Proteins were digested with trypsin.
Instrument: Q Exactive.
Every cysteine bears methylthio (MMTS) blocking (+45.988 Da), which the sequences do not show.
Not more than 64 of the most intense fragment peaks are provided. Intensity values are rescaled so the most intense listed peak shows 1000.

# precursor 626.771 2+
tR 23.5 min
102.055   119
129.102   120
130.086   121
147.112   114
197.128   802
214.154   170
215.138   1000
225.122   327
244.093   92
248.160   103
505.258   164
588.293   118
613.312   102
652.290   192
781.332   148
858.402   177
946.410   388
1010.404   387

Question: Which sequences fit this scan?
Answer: EIDNEM(ox)EQTK
Probability correct: 99%
Other candidates: none found

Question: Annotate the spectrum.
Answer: 102.055: a1, 129.102: y1-18, 130.086: y1-17, 147.112: y1, 215.138: a2, 225.122: b2-18, 244.093: internal NE, 248.160: y2, 505.258: y4, 588.293: y5-64, 652.290: y5, 781.332: y6, 946.410: y8-64, 1010.404: y8

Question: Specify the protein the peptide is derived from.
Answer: Bud site selection protein 4 (BUD4, P47136), residues 14 to 23.

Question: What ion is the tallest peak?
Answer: The signal at m/z 215.138 corresponds to a2, namely the first 2 residues (EI), charge 1+, minus CO.